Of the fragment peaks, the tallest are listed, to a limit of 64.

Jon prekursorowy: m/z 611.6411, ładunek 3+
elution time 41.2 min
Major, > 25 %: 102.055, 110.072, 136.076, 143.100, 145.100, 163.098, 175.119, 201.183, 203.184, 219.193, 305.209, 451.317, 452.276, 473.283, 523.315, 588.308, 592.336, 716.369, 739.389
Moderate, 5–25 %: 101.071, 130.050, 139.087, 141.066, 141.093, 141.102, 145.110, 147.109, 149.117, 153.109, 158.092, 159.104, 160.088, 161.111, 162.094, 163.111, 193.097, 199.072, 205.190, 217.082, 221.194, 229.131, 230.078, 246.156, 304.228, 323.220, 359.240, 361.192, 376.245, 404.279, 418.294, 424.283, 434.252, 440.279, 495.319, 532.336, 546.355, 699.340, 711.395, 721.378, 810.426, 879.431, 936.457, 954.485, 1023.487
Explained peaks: imm Y = 136.08; b1 = 452.28; y1 = 175.12; y4 = 473.28; b2 = 523.32; y5 = 588.31; b4 = 739.39; b3-H2O = 592.34; imm E = 102.06; y6 = 716.37; y8 = 936.46; y2 = 246.16; y6-NH3 = 699.34; internal SE-H2O = 199.07; y9 = 1023.49; imm Q = 101.07; y7 = 879.43; a1 = 424.28; b4-H2O = 721.38; y1-NH3 = 158.09; b5 = 810.43; internal SE = 217.08; y2-NH3 = 229.13; internal DN = 230.08; y3 = 359.24; a4 = 711.40; a2 = 495.32; b7 = 954.49
Proposed sequence: [iTRAQ8plex]-FASEASGYQDNIAR (confidence 0.99)
Mods: an iTRAQ 8-plex tag on the N-terminus
Molecular formula: C72[13C]7H121N22[15N]O27
Calculated monoisotopic mass: 1831.9007 Da
Matched intensity: 49%
Bonds covered: 12 of 13
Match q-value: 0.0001
Protein: Desmin (DES, P17661)
Protein positions: 356-369
Stretches of unproven order: S3-E4

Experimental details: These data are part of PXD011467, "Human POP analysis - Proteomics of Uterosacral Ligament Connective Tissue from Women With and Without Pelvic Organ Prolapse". In terms of species, the sample is from Homo sapiens. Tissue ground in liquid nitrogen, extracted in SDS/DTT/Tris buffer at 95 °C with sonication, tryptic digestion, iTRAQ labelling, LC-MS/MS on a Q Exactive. Sample details: material: uterosacral ligament connective tissue. Digestion was done with trypsin. Instrument: Q Exactive.